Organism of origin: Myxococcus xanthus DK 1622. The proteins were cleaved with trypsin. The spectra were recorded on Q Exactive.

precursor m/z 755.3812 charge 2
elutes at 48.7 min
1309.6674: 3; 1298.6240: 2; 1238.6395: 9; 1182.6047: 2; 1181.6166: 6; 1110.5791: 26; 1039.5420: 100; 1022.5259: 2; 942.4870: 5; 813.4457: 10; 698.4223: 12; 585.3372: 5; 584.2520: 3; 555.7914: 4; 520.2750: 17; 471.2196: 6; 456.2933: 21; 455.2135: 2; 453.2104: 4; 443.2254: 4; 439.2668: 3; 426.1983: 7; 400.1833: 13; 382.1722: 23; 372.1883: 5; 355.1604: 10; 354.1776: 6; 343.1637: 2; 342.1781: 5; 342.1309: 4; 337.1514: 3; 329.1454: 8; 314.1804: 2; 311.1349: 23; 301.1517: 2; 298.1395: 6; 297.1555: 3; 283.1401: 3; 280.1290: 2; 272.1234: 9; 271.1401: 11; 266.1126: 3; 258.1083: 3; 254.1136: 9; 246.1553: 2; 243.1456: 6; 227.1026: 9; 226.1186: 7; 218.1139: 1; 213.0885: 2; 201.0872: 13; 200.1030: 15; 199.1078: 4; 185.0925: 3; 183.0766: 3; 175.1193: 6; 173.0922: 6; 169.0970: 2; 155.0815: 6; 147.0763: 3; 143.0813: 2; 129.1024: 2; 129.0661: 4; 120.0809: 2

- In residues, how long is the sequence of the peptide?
  15 residues long.

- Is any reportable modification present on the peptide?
  None.

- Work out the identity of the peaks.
  y1 +R (175.12), y2 +A (246.16), y4 +PL (456.29), y5 +E (585.34), y6 +L (698.42), y7 +D (813.45), y8 +E (942.49), y9 +P (1039.54), y9²⁺ (520.28), y10 +A (1110.58), y10²⁺ (555.79), y11 +A (1181.62), y12 +G (1238.64), y13 +A (1309.67), b2 +EA (201.09), b3 +A (272.12), b4 +G (329.15), b5 +A (400.18), b6 +A (471.22), y4-NH3 (439.27), b2-H2O (183.08), b3-H2O (254.11), b4-H2O (311.13), b5-H2O (382.17), b6-H2O (453.21), a2 (173.09), a4 (301.15), a5 (372.19), a6 (443.23), internal-AG (129.07), internal-AA (143.08), internal-AP (169.10), internal-PE-CO (199.11), internal-AAG (200.10), internal-PE (227.10), internal-AAGA (271.14), internal-APE-H2O (280.13), internal-GAAP (297.16), internal-APE (298.14), internal-PED (342.13), internal-PEDL (455.21), internal-PEDLE (584.25)

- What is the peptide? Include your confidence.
  EAAGAAPEDLEPLAR
Estimated probability: 99%
Other possibilities: none in contention

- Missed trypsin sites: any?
  None.